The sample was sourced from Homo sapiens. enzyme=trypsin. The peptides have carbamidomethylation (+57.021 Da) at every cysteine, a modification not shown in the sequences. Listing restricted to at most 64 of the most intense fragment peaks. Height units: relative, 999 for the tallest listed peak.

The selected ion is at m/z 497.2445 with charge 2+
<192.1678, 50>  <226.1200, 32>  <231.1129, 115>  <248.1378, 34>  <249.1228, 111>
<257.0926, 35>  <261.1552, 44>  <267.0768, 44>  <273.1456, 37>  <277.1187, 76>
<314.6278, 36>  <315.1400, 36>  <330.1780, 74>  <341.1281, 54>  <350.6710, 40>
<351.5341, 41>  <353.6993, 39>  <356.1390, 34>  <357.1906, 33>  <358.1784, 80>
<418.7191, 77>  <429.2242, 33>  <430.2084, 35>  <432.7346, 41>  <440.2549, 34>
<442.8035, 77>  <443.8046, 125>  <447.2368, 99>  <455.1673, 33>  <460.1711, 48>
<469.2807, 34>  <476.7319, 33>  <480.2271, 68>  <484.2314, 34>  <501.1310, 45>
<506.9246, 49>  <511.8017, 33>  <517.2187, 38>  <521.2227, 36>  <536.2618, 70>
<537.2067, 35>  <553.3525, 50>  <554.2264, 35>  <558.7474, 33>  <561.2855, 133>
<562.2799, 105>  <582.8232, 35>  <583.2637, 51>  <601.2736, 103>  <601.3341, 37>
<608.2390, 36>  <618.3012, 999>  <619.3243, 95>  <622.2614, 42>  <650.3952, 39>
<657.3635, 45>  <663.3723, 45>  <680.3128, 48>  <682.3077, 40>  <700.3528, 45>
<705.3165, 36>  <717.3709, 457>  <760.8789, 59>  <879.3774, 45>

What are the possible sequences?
{"EFVGNWNK": "firm"}

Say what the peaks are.
249.1228 → a2
261.1552 → y2
277.1187 → b2
350.6710 → y6-NH3++
358.1784 → b3-H2O
429.2242 → y3-H2O
430.2084 → y3-NH3
447.2368 → y3
561.2855 → y4
601.2736 → y5-NH3
618.3012 → y5
717.3709 → y6

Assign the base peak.
The peak at m/z 618.3012 is the ion y5, which here means the last 5 residues (GNWNK), charge 1+.

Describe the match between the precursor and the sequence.
m/z (calc) = 497.2431; error = +2.9 ppm.